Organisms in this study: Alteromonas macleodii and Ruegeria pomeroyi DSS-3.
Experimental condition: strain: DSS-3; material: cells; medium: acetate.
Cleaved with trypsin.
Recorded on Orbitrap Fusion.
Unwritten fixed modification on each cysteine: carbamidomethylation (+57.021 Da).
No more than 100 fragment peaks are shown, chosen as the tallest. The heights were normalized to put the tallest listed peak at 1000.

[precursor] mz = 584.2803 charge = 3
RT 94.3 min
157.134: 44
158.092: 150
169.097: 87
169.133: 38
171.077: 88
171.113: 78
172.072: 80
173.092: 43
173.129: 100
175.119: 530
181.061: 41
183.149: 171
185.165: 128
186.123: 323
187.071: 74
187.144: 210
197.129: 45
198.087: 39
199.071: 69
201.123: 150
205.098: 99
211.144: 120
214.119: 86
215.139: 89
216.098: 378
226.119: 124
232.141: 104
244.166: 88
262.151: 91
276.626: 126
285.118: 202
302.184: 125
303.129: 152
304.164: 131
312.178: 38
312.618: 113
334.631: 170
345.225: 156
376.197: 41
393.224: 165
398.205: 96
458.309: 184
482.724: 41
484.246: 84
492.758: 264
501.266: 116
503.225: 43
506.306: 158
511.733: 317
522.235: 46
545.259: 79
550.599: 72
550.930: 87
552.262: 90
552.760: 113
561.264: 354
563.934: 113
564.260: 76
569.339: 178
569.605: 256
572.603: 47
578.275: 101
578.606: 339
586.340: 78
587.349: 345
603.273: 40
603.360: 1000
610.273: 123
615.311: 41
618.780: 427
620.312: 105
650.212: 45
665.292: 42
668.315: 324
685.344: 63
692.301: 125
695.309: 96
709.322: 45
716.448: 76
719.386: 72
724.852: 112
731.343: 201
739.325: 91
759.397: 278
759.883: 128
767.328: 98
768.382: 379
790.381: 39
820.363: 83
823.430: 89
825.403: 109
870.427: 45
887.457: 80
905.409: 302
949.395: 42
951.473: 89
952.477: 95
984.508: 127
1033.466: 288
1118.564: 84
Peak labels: {"175.119": "y1 +R", "232.141": "y2 +G", "345.225": "y3 +L", "458.309": "y4 +L", "587.349": "y5 +E", "759.397": "y7 +GD", "887.457": "y8 +Q", "984.508": "y9 +P", "492.758": "y9++", "618.780": "y11++ +D[Cation:Ca]V", "668.315": "y12++ +V", "724.852": "y13++ +I", "825.403": "y15++ +NS", "550.599": "y15+++", "216.098": "b2 +TN", "303.129": "b3 +S", "767.328": "b7", "158.092": "y1-NH3", "569.339": "y5-H2O", "685.344": "y6-NH3", "870.427": "y8-NH3", "484.246": "y9-NH3++", "610.273": "y11-NH3++", "198.087": "b2-H2O", "199.071": "b2-NH3", "285.118": "b3-H2O", "398.205": "b4-H2O", "739.325": "a7", "578.275": "precursor-H2O+++", "578.606": "precursor-NH3+++", "550.930": "y15+++ 13C"}
Assignment: TNSIVDVPQGDELLGR and a calcium ion in place of two protons (+37.947 Da), position not fixed by the fragments
How sure: good
Measured neutral mass: 1749.819 Da